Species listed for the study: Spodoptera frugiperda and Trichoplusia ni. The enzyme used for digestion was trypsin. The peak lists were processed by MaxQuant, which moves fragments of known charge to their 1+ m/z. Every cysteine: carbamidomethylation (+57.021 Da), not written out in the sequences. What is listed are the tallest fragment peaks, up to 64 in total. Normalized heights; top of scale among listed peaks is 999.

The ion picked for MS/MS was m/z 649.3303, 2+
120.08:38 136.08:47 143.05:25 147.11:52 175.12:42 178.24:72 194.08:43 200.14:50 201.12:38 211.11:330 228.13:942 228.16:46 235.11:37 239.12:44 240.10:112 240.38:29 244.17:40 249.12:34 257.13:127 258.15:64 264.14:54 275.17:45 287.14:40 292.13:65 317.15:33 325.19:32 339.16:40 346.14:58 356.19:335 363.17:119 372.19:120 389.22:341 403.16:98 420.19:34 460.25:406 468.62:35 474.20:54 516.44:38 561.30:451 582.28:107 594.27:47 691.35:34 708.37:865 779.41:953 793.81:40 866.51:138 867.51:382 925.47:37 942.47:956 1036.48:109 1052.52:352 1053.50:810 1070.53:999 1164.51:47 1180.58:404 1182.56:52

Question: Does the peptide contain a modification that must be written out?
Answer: No modifications to list.

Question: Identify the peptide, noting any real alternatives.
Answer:
- VQQYAFTANQK | confident

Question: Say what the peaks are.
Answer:
| m/z | ion |
|---|---|
| 1070.53 | y9+ |
| 942.47 | y8+ |
| 779.41 | y7+ |
| 228.13 | b2+ |
| 708.37 | y6+ |
| 1053.50 | y9-NH3+ |
| 561.30 | y5+ |
| 460.25 | y4+ |
| 1180.58 | y10-H2O+ |
| 1052.52 | y9-H2O+ |
| 389.22 | y3+ |
| 356.19 | b3+ |
| 211.11 | b2-NH3+ |
| 257.13 | int(QQ) |
| 372.19 | y3-NH3+ |
| 363.17 | int(QYA) |
| 292.13 | int(QY) |
| 258.15 | y2-NH3+ |
| 264.14 | int(QY-CO) |
| 147.11 | y1+ |
| 200.14 | a2+ |
| 136.08 | Imm-Y |
| 275.17 | y2+ |
| 339.16 | b3-NH3+ |
| 287.14 | int(TAN) |
| 120.08 | Imm-F |
| 235.11 | int(YA) |
| 420.19 | int(QQY) |
| 249.12 | int(FT) |

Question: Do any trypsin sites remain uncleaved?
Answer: Zero missed sites.

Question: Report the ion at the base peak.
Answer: m/z 1070.53: y9+, the last 9 residues (QYAFTANQK), charge 1+.